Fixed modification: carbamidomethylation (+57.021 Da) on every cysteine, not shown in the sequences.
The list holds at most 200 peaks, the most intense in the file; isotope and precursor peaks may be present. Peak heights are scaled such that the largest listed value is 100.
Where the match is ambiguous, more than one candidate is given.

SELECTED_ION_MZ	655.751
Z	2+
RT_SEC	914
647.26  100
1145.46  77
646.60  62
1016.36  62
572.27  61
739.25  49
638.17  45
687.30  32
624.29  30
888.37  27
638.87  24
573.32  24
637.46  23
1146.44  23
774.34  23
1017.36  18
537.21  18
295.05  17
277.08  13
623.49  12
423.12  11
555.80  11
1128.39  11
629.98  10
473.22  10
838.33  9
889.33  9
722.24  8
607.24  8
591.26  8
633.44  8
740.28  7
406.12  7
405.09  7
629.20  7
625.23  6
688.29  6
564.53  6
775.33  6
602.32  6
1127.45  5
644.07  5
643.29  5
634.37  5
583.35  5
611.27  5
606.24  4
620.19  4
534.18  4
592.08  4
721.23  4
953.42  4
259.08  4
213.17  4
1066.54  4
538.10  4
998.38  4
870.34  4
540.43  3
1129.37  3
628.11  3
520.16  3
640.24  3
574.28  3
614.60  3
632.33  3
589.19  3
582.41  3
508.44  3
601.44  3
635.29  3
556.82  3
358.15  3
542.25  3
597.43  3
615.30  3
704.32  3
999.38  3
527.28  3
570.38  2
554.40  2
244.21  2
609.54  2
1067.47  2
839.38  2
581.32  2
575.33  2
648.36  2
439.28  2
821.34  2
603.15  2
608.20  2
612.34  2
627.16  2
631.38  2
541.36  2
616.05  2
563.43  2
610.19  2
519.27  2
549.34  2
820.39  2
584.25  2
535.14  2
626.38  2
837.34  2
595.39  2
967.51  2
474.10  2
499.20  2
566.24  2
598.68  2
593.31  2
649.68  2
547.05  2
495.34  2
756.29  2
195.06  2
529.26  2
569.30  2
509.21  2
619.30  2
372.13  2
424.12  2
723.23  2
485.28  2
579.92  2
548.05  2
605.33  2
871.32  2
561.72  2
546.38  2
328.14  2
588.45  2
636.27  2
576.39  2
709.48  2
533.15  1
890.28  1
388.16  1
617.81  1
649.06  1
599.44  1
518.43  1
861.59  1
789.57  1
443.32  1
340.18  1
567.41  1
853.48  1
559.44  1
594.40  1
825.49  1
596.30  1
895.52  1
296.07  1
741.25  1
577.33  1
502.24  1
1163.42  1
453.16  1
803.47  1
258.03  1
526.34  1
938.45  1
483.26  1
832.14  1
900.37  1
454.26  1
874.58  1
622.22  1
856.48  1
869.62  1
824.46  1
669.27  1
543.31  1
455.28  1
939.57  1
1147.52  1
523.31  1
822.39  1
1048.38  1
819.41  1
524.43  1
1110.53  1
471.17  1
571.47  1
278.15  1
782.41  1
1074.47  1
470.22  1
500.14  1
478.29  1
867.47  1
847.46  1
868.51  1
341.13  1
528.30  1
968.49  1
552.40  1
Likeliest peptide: HGYDVDSNQEM(ox)
Estimated confidence: 99%
Competing matches: none close
Mods: oxidation on M11; Chemical formula: C52H75N15O23S; Theoretical neutral mass: 1309.4881 Da; Bonds covered: 8 of 10; Peptide ends: one end was not made by the enzyme
Ion assignments: 277.08 y(2)-H2O; 295.05 y(2); 358.15 b(3); 406.12 y(3)-NH3; 423.12 y(3); 424.12 y(3) iso1; 473.22 b(4); 474.10 b(4) iso1; 520.16 y(4)-NH3; 537.21 y(4); 538.10 y(4) iso1; 572.27 b(5); 573.32 b(5) iso1; 606.24 y(5)-H2O; 607.24 y(5)-NH3; 608.20 y(5)-NH3 iso1; 624.29 y(5); 625.23 y(5) iso1; 646.60 parent-H2O^2+; 687.30 b(6); 688.29 b(6) iso1; 721.23 y(6)-H2O; 722.24 y(6)-NH3; 723.23 y(6)-NH3 iso1; 739.25 y(6); 740.28 y(6) iso1; 774.34 b(7); 775.33 b(7) iso1; 820.39 y(7)-H2O; 821.34 y(7)-NH3; 822.39 y(7)-NH3 iso1; 838.33 y(7); 839.38 y(7) iso1; 870.34 b(8)-H2O; 888.37 b(8); 889.33 b(8) iso1; 953.42 y(8); 998.38 b(9)-H2O; 1016.36 b(9); 1017.36 b(9) iso1; 1127.45 b(10)-H2O; 1128.39 b(10)-NH3; 1129.37 b(10)-NH3 iso1; 1145.46 b(10); 1146.44 b(10) iso1

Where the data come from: Sample details: run type: standard; material: synthetic tryptic peptide pool. Peptides were fragmented with CID and the spectra were recorded on Orbitrap Fusion ETD. Low-resolution MS/MS; allow 0.5 m/z on fragment masses. The sample consists of synthetic peptides.